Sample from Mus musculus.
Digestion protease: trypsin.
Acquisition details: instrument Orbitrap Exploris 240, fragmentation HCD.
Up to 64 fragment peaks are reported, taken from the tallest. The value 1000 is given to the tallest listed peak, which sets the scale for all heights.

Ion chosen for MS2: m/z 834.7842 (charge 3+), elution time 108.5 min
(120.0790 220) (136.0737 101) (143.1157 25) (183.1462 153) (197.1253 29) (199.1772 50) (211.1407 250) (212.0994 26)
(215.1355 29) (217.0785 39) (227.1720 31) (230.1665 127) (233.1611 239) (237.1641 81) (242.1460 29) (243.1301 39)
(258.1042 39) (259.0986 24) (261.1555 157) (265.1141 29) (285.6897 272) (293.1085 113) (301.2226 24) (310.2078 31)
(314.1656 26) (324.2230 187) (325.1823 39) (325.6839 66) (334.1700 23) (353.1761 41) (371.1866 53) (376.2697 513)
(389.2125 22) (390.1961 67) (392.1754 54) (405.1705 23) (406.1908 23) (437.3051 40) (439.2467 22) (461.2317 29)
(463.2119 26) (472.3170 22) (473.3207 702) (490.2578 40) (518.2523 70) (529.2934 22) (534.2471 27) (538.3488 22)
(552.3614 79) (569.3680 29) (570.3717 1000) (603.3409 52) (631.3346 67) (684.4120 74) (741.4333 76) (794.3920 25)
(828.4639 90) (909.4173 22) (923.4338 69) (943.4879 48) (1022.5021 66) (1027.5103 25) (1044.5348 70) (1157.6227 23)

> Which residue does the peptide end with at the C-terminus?
It is lysine (K).

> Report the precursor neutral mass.
That works out to 2501.331 Da: (m/z − 1.00728) × 3.

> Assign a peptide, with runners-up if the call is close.
  FLEAGIYEVPIIITDSGNPPK(tmt) [99%]

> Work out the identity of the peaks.
120.0790: Imm-F | 136.0737: Imm-Y | 183.1462: int(PI-CO) | 197.1253: int(VP) | 199.1772: int(II-CO) | 211.1407: int(PI) | 212.0994: int(NP) | 215.1355: int(IT) | 217.0785: int(TD) | 227.1720: int(II) | 230.1665: intact tag | 233.1611: a2 | 237.1641: y2²⁺ | 242.1460: int(AGI) | 243.1301: int(LE) | 258.1042: int(EAG) | 259.0986: int(SGN) | 261.1555: b2 | 265.1141: int(YE-CO) | 285.6897: y3²⁺ | 293.1085: int(YE) | 310.2078: int(VPI) | 314.1656: int(LEA) | 324.2230: int(PII) | 334.1700: int(GIY) | 371.1866: int(LEAG) | 376.2697: y1 | 390.1961: b3 | 392.1754: int(YEV) | 406.1908: int(IYE) | 437.3051: int(PIII) | 439.2467: int(EVPI) | 461.2317: b4 | 463.2119: int(GIYE) | 473.3207: y2 | 490.2578: a5 | 518.2523: b5 | 538.3488: int(PIIIT) | 552.3614: y3-H2O | 570.3717: y3 | 603.3409: a6 | 631.3346: b6 | 684.4120: y4 | 741.4333: y5 | 794.3920: b7 | 828.4639: y6 | 923.4338: b8 | 943.4879: y7 | 1022.5021: b9 | 1027.5103: y8-NH3 | 1044.5348: y8 | 1157.6227: y9

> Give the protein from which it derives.
Cadherin-2 (Cdh2, P15116), residues 670 to 690.

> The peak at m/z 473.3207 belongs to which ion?
m/z: 473.3207 | Ion: y2 | Description: the last 2 residues (PK), charge 1+

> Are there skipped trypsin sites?
Missed cleavages: none.

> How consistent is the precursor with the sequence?
-12.5 ppm, based on a calculated m/z of 834.7946.